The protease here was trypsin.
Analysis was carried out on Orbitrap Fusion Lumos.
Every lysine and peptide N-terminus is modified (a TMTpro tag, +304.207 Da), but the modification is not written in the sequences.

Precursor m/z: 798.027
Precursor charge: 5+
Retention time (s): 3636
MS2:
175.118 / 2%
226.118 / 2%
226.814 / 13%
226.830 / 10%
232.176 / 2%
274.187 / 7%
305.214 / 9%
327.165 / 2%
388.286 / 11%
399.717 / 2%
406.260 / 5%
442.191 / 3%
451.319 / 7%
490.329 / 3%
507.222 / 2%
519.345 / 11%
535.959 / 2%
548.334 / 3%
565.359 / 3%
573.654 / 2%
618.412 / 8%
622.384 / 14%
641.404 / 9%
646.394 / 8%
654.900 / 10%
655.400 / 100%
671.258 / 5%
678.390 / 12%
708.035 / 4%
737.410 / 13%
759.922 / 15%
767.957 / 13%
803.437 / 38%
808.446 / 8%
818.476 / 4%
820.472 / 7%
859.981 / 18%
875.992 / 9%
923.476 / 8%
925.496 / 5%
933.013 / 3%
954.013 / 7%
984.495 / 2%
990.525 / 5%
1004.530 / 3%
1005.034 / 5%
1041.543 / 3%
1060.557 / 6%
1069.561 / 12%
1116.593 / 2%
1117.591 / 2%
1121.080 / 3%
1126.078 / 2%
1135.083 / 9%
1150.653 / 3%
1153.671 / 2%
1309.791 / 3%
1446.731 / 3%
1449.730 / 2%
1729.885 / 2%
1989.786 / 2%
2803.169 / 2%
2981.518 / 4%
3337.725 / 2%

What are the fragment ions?
451.319: y1+ +K
565.359: y2+ +N
622.384: y3+ +G
708.035: y14+++
406.260: b1+ +T
519.345: b2+ +I
618.412: b3+ +V
820.472: b5+ +SD
1309.791: b7+ +GK
655.400: b7++
767.957: b9++ +PQ
818.476: b10++ +T
875.992: b11++ +D
933.013: b12++ +N
990.525: b13++ +D
1069.561: b15++ +TG
1135.083: b16++ +M
1060.557: b21+++
548.334: y2-NH3+
646.394: b7-H2O++
1126.078: b16-H2O++
226.118: int. PQ
327.165: int. PQT
442.191: int. PQTD
490.329: int. GK
671.258: int. PQTDND
305.214: intact tag

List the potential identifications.
TIVSDGKPQTDNDTGMISYKDANGNK 99%

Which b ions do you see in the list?
b1, b2, b3, b5, b7, b9, b10, b11, b12, b13, b15, b16 and b21.

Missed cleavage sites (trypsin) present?
missed=1; after K20.

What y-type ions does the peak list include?
y1, y2, y3 and y14.